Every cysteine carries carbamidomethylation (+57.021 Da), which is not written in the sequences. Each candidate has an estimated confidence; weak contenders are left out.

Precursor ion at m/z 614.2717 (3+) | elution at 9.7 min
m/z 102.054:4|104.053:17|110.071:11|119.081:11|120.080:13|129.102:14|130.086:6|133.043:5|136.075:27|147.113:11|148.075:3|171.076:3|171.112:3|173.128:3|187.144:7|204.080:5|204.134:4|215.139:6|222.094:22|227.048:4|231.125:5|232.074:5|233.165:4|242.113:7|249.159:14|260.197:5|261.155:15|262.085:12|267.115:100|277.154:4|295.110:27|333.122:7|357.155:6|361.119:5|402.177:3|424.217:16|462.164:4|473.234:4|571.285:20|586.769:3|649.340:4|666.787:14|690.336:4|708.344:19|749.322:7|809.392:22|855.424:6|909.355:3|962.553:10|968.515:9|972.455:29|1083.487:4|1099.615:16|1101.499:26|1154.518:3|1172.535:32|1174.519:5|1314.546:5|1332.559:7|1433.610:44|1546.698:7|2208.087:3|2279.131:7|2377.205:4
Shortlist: {"MYITCAEYTHFYGGK": "99%"}
Elemental formula: C84H117N19O24S2; Monoisotopic mass: 1839.7960 Da; Precursor error: -1.5 ppm; Share of listed intensity explained: 79%; Order not fixed by the main ion series: M1-Y2
Peak identities: 102.054 Imm-E, 104.053 Imm-M, 110.071 Imm-H, 120.080 Imm-F, 129.102 y1-H2O, 130.086 y1-NH3, 133.043 Imm-C(cam), 136.075 Imm-Y, 147.113 y1, 187.144 int. IT-CO, 204.080 int. CA-CO, 204.134 y2, 215.139 int. IT, 232.074 int. CA, 249.159 int. YI-CO, 261.155 y3, 262.085 int. TC, 267.115 a2, 277.154 int. YI, 295.110 b2, 333.122 int. TCA, 361.119 int. CAE, 402.177 int. YTH, 424.217 y4, 462.164 int. TCAE, 571.285 y5, 586.769 y10++, 666.787 y11++, 708.344 y6, 809.392 y7, 972.455 y8, 1083.487 y9-H2O, 1101.499 y9, 1154.518 y10-H2O, 1172.535 y10, 1314.546 y11-H2O, 1332.559 y11, 1433.610 y12, 1546.698 y13

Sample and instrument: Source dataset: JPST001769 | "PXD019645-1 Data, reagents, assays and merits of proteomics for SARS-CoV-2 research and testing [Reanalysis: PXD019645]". The sample was digested using trypsin. The mass spectrometer was Orbitrap Fusion Lumos.